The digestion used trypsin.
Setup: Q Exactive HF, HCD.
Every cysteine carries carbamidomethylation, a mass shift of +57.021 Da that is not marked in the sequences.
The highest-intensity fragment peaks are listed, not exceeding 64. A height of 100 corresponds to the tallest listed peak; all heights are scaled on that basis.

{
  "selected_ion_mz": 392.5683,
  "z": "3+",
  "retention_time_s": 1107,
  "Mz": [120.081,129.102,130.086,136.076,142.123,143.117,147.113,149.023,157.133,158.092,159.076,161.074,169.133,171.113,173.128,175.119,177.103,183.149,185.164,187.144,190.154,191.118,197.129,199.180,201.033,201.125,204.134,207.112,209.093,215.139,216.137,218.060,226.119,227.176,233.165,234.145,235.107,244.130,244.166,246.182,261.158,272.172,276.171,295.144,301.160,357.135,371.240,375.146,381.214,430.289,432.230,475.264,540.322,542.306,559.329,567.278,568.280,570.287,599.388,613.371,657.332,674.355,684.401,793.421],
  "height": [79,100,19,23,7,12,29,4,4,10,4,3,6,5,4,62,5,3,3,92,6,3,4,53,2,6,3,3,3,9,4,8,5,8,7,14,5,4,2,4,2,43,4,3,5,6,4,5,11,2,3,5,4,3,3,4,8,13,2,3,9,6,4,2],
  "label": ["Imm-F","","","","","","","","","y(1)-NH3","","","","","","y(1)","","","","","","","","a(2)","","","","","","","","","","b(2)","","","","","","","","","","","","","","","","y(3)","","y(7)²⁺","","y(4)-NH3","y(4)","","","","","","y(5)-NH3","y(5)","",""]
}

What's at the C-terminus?
Arginine, R.

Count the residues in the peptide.
9 residues long.

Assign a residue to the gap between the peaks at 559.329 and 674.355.
Delta = 115.026; match: aspartate (D) (residue mass 115.027).

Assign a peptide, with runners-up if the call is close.
LLFKDEVRR (prob. 98%)